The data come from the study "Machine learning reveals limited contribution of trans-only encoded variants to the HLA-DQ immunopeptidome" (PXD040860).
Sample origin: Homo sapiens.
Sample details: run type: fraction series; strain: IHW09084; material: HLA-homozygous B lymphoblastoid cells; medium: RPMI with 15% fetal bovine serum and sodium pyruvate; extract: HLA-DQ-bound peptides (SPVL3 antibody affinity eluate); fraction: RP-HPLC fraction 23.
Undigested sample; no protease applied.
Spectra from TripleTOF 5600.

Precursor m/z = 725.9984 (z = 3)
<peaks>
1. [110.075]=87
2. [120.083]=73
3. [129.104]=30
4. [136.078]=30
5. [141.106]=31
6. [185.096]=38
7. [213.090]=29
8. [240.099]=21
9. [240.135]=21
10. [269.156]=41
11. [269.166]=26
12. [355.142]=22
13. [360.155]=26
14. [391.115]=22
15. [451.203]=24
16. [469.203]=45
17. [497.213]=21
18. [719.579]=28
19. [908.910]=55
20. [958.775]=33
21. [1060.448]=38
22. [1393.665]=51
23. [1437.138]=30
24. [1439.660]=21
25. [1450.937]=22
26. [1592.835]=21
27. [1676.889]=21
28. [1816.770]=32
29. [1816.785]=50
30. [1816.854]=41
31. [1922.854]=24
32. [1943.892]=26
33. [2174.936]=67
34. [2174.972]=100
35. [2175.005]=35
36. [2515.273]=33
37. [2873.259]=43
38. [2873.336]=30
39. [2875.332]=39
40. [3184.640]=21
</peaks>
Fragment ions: 120.083 immonium F, 908.910 y17^2+, 469.203 y4, 1816.854 y17, 1060.448 y9, 213.090 b2, 360.155 b3
Matches:
* DPFPNSSTAAKSFEDLTDHP [weak]